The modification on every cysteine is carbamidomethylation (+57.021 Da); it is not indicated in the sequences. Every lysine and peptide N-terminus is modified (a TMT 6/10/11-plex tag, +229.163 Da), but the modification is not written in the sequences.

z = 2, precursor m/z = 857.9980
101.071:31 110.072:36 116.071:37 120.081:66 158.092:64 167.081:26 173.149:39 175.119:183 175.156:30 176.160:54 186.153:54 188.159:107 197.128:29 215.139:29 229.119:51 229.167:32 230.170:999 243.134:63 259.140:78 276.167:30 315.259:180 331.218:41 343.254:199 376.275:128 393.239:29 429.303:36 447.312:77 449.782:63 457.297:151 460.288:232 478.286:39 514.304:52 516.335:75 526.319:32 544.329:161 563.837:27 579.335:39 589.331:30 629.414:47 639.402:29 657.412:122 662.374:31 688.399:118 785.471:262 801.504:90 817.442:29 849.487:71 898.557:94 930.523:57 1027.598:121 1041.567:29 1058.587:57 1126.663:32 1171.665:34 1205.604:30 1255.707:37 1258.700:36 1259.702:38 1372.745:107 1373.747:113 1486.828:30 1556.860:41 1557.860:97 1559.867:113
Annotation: 175.12 = y1, 276.17 = y2, 460.29 = y4, 589.33 = y5, 688.40 = y6, 817.44 = y7, 930.52 = y8, 1058.59 = y9, 1171.67 = y10, 1258.70 = y11, 1372.75 = y12, 343.25 = b1, 457.30 = b2, 544.33 = b3, 657.41 = b4, 785.47 = b5, 898.56 = b6, 1027.60 = b7, 1126.66 = b8, 1255.71 = b9, 158.09 = y1-NH3, 259.14 = y2-NH3, 526.32 = b3-H2O, 639.40 = b4-H2O, 315.26 = a1, 429.30 = a2, 516.34 = a3, 629.41 = a4, 849.49 = prec-NH3++, 197.13 = internal LT-H2O, 215.14 = internal LT, 229.12 = internal EV, 243.13 = internal LE, 101.07 = imm(Q), 230.17 = cleaved tag, 1259.70 = y11 iso1, 1373.75 = y12 iso1
Leading candidate: INSLQLEVEALTR [firm]
Mods: only the fixed ones; Bond coverage: 11 of 12; Observed mass: 1713.981 Da; Residues whose order the peaks leave open: A10-L11

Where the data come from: Taxonomy: Mus musculus. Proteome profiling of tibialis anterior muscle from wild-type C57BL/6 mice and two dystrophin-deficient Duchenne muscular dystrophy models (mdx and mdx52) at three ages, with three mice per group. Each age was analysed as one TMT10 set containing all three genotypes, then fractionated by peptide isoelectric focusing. Sample details: strain: C57BL/6 background; material: tibialis anterior muscle; health: mixed: healthy and Duchenne muscular dystrophy models; multiplexed genotypes: wild type, mdx, mdx52 (3 mice each); fraction: IEF fraction 55. The proteins had been digested by trypsin. Data were collected with HCD fragmentation on Q Exactive.